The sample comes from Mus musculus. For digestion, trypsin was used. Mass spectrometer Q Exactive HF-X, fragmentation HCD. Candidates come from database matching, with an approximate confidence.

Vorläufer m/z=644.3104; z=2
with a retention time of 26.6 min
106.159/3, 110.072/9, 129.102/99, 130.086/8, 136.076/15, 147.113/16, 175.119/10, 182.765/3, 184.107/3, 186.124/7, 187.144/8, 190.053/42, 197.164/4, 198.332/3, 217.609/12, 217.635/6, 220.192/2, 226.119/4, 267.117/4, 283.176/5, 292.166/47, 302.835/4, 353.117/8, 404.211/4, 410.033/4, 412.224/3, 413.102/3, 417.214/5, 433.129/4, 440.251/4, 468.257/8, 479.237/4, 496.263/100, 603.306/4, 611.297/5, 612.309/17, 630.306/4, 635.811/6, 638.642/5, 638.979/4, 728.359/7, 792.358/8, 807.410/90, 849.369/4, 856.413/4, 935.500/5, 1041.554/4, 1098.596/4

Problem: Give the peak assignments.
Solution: 496.263 is y4 | 807.410 is y7 | 292.166 is YK internal | 190.053 is b1 | 612.309 is precursor-CH4SO++ | 136.076 is Imm-Y | 175.119 is y1 | 110.072 is Imm-H | 792.358 is b6 | 468.257 is y8++ | 353.117 is b2 | 728.359 is b6-CH4SO | 935.500 is y8 | 417.214 is b3-CH4SO | 611.297 is y5 | 440.251 is KPVD internal | 479.237 is y4-NH3 | 404.211 is y7++

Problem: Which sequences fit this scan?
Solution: (+42.01)-M(+15.99)YKPVDPHSR
Probability correct: 0.99
Next best: nothing close

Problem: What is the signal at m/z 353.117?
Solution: That's b2 at m/z 353.117, in other words the first 2 residues (MY), charge 1+.

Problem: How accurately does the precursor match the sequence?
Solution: Computed m/z 644.3112, giving -1.2 ppm error.

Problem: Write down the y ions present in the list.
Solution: y1, y4, y5, y7 and y8.